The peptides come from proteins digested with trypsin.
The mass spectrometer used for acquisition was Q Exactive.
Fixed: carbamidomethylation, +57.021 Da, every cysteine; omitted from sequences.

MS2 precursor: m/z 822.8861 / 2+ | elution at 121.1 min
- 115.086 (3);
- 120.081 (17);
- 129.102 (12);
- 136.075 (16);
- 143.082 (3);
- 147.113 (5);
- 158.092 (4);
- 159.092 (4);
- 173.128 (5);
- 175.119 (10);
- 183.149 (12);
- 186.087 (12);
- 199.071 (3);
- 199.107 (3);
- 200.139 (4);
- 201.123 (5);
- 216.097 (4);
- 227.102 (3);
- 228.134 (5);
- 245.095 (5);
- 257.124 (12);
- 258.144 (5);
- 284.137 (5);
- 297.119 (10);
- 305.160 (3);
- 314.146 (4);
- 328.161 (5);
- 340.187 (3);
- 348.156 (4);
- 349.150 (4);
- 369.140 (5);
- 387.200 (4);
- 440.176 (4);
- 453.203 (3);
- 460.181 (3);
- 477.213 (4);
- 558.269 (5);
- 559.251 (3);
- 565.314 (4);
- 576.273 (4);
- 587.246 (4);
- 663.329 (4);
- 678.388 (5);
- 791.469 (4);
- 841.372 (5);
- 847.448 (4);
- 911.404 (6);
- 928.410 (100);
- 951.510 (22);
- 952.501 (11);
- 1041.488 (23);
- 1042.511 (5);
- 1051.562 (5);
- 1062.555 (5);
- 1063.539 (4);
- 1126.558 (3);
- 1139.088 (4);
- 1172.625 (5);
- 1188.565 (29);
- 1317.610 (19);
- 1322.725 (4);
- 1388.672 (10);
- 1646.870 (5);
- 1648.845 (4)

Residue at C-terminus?
R (arginine).

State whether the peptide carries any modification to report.
Negative.

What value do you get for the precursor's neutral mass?
M = (m/z − 1.00728) × 2 = 1643.758 Da.

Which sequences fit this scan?
1. AANAEFLPWYCFR - 99%

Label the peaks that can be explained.
a2 at 115.086 | Imm-F at 120.081 | Imm-Y at 136.075 | b2 at 143.082 | y1-NH3 at 158.092 | Imm-W at 159.092 | y1 at 175.119 | int AN at 186.087 | b3 at 257.124 | int PW at 284.137 | y2-NH3 at 305.160 | b4 at 328.161 | int AEF at 348.156 | b5-NH3 at 440.176 | b6-NH3 at 587.246 | y6 at 928.410 | y7 at 1041.488 | y8 at 1188.565 | y9 at 1317.610

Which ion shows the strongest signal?
The ion y6 gives the peak at m/z 928.410; it corresponds to the last 6 residues (PWYCFR), charge 1+.

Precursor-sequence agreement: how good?
The calculated m/z is 822.8850, so the error is +1.3 ppm.

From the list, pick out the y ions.
y1, y6, y7, y8 and y9.

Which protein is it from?
ENTPD1_3_8 (MEDL_45613, A0A8S3TNR2), residues 210 to 222.